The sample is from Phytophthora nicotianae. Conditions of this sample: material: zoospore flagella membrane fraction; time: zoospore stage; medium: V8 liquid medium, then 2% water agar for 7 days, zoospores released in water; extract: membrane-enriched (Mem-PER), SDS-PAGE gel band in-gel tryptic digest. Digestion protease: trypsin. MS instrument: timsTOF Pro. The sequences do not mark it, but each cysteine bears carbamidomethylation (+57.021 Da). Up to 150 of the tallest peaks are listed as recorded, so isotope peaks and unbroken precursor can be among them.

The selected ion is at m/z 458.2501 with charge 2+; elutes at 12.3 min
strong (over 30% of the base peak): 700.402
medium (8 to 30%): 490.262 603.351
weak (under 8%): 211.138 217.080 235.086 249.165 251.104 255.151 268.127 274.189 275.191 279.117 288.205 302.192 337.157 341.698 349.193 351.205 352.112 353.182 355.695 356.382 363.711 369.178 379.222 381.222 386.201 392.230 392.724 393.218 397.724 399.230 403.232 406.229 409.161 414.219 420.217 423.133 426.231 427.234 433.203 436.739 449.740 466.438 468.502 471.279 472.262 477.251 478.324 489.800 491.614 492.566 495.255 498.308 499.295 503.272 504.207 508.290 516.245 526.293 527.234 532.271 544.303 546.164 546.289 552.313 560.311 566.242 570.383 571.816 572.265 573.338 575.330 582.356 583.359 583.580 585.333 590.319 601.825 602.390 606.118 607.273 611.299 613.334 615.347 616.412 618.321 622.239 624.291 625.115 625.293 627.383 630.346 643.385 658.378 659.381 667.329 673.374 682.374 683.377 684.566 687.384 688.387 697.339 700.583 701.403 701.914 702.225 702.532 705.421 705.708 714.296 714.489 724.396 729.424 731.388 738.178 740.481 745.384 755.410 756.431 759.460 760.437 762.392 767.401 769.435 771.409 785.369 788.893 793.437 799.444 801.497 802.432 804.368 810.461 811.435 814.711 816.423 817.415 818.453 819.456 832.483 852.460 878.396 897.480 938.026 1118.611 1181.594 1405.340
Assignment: NTPLSEVR
Reliability: near certain, 99%
Modified residues: none
Molecular formula: C38H66N12O14
Calculated monoisotopic mass: 914.4821 Da
Precursor error: +3.8 ppm
Cleavages seen: 5 of 7
Order not fixed by the main ion series: N1-T2, V7-R8
What each peak is:
| m/z | ion |
|---|---|
| 274.189 | y(2) |
| 275.191 | y(2) M+1 |
| 341.698 | y(6)-H2O++ |
| 386.201 | y(3)-NH3 |
| 403.232 | y(3) |
| 449.740 | p-NH3++ |
| 490.262 | y(4) |
| 495.255 | b(5)-H2O |
| 526.293 | int(PLSEV) |
| 585.333 | y(5)-H2O |
| 603.351 | y(5) |
| 700.402 | y(6) |
| 701.403 | y(6) M+1 |